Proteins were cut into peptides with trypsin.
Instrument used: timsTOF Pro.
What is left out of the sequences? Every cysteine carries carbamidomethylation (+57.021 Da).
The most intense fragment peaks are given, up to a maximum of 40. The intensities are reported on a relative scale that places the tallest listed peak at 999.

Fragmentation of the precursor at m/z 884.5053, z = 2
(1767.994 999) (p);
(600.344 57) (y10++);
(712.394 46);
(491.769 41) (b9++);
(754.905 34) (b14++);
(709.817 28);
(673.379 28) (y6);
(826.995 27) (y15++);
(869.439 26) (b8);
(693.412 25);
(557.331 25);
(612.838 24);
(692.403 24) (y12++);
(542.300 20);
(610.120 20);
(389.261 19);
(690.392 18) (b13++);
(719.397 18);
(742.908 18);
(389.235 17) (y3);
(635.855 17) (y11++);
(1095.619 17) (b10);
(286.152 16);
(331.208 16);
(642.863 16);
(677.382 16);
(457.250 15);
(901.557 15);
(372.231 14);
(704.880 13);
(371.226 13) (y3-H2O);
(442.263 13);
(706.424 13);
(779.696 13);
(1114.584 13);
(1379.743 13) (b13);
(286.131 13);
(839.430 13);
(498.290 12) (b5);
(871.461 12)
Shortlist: {"DGIVLAHYIIQGVELK": "confident"}
Molecular formula: C82H134N20O23
Calculated mass: 1766.9931 Da
Error: +1.7 ppm
Matched intensity: 75%
Measured neutral mass: 1766.996 Da